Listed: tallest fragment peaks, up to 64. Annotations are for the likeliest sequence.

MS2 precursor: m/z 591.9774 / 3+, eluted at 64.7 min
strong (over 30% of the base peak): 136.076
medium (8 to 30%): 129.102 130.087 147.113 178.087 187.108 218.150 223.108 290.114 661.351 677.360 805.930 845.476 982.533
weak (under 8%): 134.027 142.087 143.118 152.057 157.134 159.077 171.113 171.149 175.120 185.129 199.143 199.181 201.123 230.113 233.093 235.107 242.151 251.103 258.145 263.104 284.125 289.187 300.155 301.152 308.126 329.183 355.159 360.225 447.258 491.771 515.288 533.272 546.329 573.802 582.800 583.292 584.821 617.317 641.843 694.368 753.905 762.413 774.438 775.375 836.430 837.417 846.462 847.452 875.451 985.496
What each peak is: {"y1 +K": 147.113, "y2 +A": 218.150, "y3 +A": 289.187, "y4 +A": 360.225, "y5 +S": 447.258, "y6 +V": 546.329, "y7 +D": 661.351, "y8 +I": 774.438, "y9 +A": 845.476, "y10 +H": 982.533, "y10 2+": 491.771, "y11 2+ +K[+58.0055]": 584.821, "y12 2+ +N": 641.843, "y13 2+ +A": 677.360, "y15 2+ +GL": 762.413, "y16 2+ +S": 805.930, "b2 +YS": 251.103, "b3 +G": 308.126, "y1-H2O": 129.102, "y1-NH3": 130.087, "y2-NH3": 201.123, "y15-NH3 2+": 753.905, "b2-H2O": 233.093, "b3-H2O": 290.114, "a2": 223.108, "int(GL-CO)": 143.118, "int(LA-CO)": 157.134, "int(SA)": 159.077, "int(GL)": 171.113, "int(LA)": 185.129, "int(VS)": 187.108, "int(SAA)": 230.113, "int(GLA)": 242.151, "int(SGL)": 258.145, "int(AID)": 300.155, "int(NK[+58.0055])": 301.152, "int(SGLA)": 329.183, "Y immonium": 136.076}
Putative IDs:
1) YSGLANK[+58.0055]HAIDVSAAAK | likely
Observed mass: 1772.910 Da

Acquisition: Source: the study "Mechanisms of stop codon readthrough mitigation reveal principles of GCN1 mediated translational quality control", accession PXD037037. Species listed for the study: Caenorhabditis elegans and Homo sapiens. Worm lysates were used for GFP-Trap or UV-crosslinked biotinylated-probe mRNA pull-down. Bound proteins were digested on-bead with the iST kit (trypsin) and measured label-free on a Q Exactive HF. The proteins had been digested by trypsin. MS2 spectra: HCD, acquired on Q Exactive HF.